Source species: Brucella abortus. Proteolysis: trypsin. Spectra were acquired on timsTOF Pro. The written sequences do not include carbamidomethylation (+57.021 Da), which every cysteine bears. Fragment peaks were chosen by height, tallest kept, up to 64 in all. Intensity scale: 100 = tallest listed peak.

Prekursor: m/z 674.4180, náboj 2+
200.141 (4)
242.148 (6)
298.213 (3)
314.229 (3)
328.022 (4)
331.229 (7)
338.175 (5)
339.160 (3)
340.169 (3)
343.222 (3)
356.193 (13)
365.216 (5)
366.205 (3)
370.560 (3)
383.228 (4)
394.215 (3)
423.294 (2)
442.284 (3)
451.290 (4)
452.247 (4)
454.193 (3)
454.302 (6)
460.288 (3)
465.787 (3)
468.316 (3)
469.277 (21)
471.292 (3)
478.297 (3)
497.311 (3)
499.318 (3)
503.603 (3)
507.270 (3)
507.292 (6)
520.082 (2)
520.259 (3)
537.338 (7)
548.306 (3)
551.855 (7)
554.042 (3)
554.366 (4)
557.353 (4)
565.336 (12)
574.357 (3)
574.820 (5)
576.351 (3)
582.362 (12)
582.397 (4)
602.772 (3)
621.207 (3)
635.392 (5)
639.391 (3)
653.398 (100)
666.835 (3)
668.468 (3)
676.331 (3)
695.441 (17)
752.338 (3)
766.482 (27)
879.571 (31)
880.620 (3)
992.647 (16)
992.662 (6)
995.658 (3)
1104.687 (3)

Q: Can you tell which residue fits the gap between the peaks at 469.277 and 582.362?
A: The gap amounts to 113.085; the matching residue is leucine or isoleucine (L/I) at residue mass 113.084.

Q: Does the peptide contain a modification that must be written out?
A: No modifications to list.

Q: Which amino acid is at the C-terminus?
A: K (lysine).

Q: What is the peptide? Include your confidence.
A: NLQLLIPGPAALK, probability 0.90

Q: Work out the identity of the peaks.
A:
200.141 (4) [a2]
242.148 (6) [internal LQ]
298.213 (3) [unassigned]
314.229 (3) [unassigned]
328.022 (4) [unassigned]
331.229 (7) [y3]
338.175 (5) [unassigned]
339.160 (3) [b3-17]
340.169 (3) [unassigned]
343.222 (3) [unassigned]
356.193 (13) [b3]
365.216 (5) [internal IPGP]
366.205 (3) [unassigned]
370.560 (3) [unassigned]
383.228 (4) [unassigned]
394.215 (3) [unassigned]
423.294 (2) [unassigned]
442.284 (3) [unassigned]
451.290 (4) [unassigned]
452.247 (4) [b4-17]
454.193 (3) [unassigned]
454.302 (6) [unassigned]
460.288 (3) [unassigned]
465.787 (3) [unassigned]
468.316 (3) [internal LQLL]
469.277 (21) [b4]
471.292 (3) [unassigned]
478.297 (3) [unassigned]
497.311 (3) [unassigned]
499.318 (3) [y5]
503.603 (3) [unassigned]
507.270 (3) [unassigned]
507.292 (6) [internal PGPAAL]
520.082 (2) [unassigned]
520.259 (3) [unassigned]
537.338 (7) [unassigned]
548.306 (3) [unassigned]
551.855 (7) [unassigned]
554.042 (3) [unassigned]
554.366 (4) [a5]
557.353 (4) [unassigned]
565.336 (12) [b5-17]
574.357 (3) [unassigned]
574.820 (5) [unassigned]
576.351 (3) [unassigned]
582.362 (12) [b5]
582.397 (4) [unassigned]
602.772 (3) [unassigned]
621.207 (3) [unassigned]
635.392 (5) [unassigned]
639.391 (3) [unassigned]
653.398 (100) [y7]
666.835 (3) [unassigned]
668.468 (3) [unassigned]
676.331 (3) [unassigned]
695.441 (17) [b6]
752.338 (3) [unassigned]
766.482 (27) [y8]
879.571 (31) [y9]
880.620 (3) [unassigned]
992.647 (16) [y10]
992.662 (6) [unassigned]
995.658 (3) [unassigned]
1104.687 (3) [unassigned]

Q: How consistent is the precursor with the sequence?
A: The theoretical m/z is 674.4216, which gives an error of -5.3 ppm.